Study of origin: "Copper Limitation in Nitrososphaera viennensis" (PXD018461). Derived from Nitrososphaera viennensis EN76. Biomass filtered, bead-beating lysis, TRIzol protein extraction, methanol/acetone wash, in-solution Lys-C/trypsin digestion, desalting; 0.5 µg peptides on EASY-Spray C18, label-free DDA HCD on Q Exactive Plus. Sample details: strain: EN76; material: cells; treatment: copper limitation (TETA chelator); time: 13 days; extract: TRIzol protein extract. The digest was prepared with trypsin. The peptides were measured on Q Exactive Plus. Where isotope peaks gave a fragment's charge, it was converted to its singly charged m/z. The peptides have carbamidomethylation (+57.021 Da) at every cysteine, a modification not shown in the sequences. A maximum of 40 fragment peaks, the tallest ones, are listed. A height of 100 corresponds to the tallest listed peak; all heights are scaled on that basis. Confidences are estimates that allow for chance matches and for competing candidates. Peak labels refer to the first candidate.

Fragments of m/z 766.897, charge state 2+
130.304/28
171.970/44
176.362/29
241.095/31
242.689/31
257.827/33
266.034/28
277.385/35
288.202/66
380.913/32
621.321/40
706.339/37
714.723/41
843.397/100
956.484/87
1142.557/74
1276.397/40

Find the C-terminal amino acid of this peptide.
Arginine, written R.

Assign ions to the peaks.
288.202 y2, 621.321 y10++, 706.339 y6, 843.397 y7, 956.484 y8, 1142.557 y9

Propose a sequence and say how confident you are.
KYVWLHDSSELR
P(correct): 99%

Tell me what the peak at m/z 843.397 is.
That peak, m/z 843.397, is y7: the last 7 residues (HDSSELR), charge 1+.

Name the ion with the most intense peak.
The signal at m/z 843.397 is annotated y7: the last 7 residues (HDSSELR), charge 1+.

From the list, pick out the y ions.
y2, y6, y7, y8, y9 and y10.

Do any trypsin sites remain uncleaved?
It contains 1, located after K1.